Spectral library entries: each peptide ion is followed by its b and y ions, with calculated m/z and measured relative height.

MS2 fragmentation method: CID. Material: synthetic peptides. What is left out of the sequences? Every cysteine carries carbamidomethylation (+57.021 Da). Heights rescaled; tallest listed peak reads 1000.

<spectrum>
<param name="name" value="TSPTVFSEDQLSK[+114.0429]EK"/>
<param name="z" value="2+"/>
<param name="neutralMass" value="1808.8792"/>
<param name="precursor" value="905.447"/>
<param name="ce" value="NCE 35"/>
<mz>276.155 387.187 486.256 518.293 589.288 605.325 633.324 662.823 712.357 718.409 720.356 762.881 767.873 811.407 832.394 846.468 849.399 854.923 961.495 964.426 1090.537 1092.484 1177.570 1205.568 1292.600 1324.638 1423.706 1524.754 1534.738 1621.807 1663.781</mz>
<I>20 20 50 110 10 290 50 20 30 150 50 20 10 1000 20 170 130 60 190 50 140 40 490 60 20 640 70 20 30 20 30</I>
<annotation>"y2" "b4" "b5" "y3" "y9^2" "y4" "b6" "y10^2" "y11^2" "y5" "b7" "y12^2" "b13^2" "y13^2" "b14^2" "y6" "b8" "y14^2" "y7" "b9" "y8" "b10" "y9" "b11" "b12" "y10" "y11" "y12" "b13" "y13" "b14"</annotation>
</spectrum>

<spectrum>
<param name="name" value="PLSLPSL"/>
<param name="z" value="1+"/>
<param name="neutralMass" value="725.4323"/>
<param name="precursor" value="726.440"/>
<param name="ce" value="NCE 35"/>
<mz>211.144 219.134 298.176 316.187 411.260 429.271 508.313 516.303 595.345 629.387</mz>
<I>78 22 511 978 1000 211 156 78 178 22</I>
<annotation>"b2" "y2" "b3" "y3" "b4" "y4" "b5" "y5" "b6" "y6"</annotation>
</spectrum>

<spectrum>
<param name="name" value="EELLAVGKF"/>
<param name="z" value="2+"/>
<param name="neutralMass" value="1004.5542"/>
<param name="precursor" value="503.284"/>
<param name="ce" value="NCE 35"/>
<mz>166.086 259.092 294.181 351.203 372.177 374.242 420.745 438.763 450.271 485.261 521.308 556.298 634.392 655.366 712.388 747.476 840.483</mz>
<I>140 50 30 1000 60 30 130 140 450 110 440 60 100 110 20 70 180</I>
<annotation>"y1" "b2" "y2" "y3" "b3" "y7^2" "b8^2" "y8^2" "y4" "b4" "y5" "b5" "y6" "b6" "b7" "y7" "b8"</annotation>
</spectrum>

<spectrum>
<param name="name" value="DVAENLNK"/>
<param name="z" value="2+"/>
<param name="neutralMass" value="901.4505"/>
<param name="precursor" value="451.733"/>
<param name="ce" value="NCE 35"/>
<mz>147.113 215.103 261.156 286.140 344.685 415.182 488.283 529.225 617.325 642.309 688.362 756.352</mz>
<I>10 320 30 60 40 40 60 10 130 30 1000 30</I>
<annotation>"y1" "b2" "y2" "b3" "y6^2" "b4" "y4" "b5" "y5" "b6" "y6" "b7"</annotation>
</spectrum>

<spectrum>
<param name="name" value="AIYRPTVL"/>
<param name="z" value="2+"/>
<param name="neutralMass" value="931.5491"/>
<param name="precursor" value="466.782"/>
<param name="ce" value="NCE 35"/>
<mz>132.102 185.128 231.170 348.192 374.721 401.235 429.271 431.263 504.293 585.372 702.393 748.435 801.462</mz>
<I>10 230 50 30 30 360 220 30 230 80 110 1000 620</I>
<annotation>"y1" "b2" "y2" "b3" "y6^2" "b7^2" "y4" "y7^2" "b4" "y5" "b6" "y6" "b7"</annotation>
</spectrum>

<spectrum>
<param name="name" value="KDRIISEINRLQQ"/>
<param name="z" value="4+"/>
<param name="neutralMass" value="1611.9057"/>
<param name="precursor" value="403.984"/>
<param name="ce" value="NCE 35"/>
<mz>147.076 275.135 357.219 388.219 409.239 421.740 446.933 478.282 489.619 495.611</mz>
<I>40 10 20 30 30 80 210 60 1000 100</I>
<annotation>"y1" "y2" "b6^2" "y3" "b10^3" "b7^2" "b11^3" "b8^2" "b12^3" "y12^3"</annotation>
</spectrum>

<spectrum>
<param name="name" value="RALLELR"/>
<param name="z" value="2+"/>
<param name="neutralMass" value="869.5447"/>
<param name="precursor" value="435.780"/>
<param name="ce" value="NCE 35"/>
<mz>175.119 228.146 288.203 322.211 341.230 417.246 454.314 530.330 583.356 643.414 696.440 714.451</mz>
<I>150 10 1000 20 20 290 70 30 890 50 110 70</I>
<annotation>"y1" "b2" "y2" "y5^2" "b3" "y3" "b4" "y4" "b5" "y5" "b6" "y6"</annotation>
</spectrum>

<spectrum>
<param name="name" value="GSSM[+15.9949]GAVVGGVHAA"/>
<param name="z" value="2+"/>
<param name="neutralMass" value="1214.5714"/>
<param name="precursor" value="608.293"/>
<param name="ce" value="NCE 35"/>
<mz>298.151 355.203 379.128 397.219 419.233 436.150 454.241 492.750 507.187 511.262 528.251 536.266 563.769 579.782 705.324 709.399 762.345 780.436 819.367 837.458 918.435 984.493 1055.494</mz>
<I>179 26 64 51 26 38 231 128 192 1000 577 282 1000 64 333 500 103 141 38 308 141 38 64</I>
<annotation>"y3" "y8^2" "b4" "y4" "y10^2" "b5" "y5" "y11^2" "b6" "y6" "b12^2" "y12^2" "b13^2" "y13^2" "b8" "y8" "b9" "y9" "b10" "y10" "b11" "y11" "b12"</annotation>
</spectrum>

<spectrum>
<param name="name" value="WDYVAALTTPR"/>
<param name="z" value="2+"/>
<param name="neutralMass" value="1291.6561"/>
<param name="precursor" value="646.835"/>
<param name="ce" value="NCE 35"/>
<mz>272.172 302.114 329.698 365.216 373.219 465.177 474.267 496.282 553.796 564.245 587.351 635.282 658.388 706.320 729.425 819.404 828.494 920.451 991.557 1021.499 1106.584 1118.552</mz>
<I>219 207 37 12 683 378 598 415 183 427 451 219 500 305 1000 500 378 366 378 134 49 122</I>
<annotation>"y2" "b2" "y6^2" "y7^2" "y3" "b3" "y4" "y9^2" "y10^2" "b4" "y5" "b5" "y6" "b6" "y7" "b7" "y8" "b8" "y9" "b9" "y10" "b10"</annotation>
</spectrum>

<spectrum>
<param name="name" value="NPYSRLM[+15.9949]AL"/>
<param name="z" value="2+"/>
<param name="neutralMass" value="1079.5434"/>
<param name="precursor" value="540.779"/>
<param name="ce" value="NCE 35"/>
<mz>203.139 212.103 350.174 353.699 375.166 435.231 439.713 462.198 463.258 475.232 483.758 618.299 619.360 706.392 731.383 869.455 878.419 949.456</mz>
<I>144 56 78 11 122 300 322 100 89 522 1000 67 100 289 111 189 167 44</I>
<annotation>"y2" "b2" "y3" "y6^2" "b3" "y7^2" "b7^2" "b4" "y4" "b8^2" "y8^2" "b5" "y5" "y6" "b6" "y7" "b7" "b8"</annotation>
</spectrum>

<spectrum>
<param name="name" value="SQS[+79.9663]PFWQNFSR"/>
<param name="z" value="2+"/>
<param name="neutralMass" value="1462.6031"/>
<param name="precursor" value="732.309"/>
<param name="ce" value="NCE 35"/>
<mz>216.098 262.151 326.164 383.096 409.219 419.204 492.738 523.262 541.264 624.763 627.217 651.321 688.793 813.297 837.400 941.355 984.469 1055.398 1081.521 1202.467 1248.520 1289.499</mz>
<I>90 170 20 230 200 50 20 550 230 140 170 1000 240 100 470 80 80 50 610 40 210 30</I>
<annotation>"b2" "y2" "y5^2" "b3" "y3" "y6^2" "y7^2" "y4" "y8^2" "y9^2" "b5" "y5" "y10^2" "b6" "y6" "b7" "y7" "b8" "y8" "b9" "y9" "b10"</annotation>
</spectrum>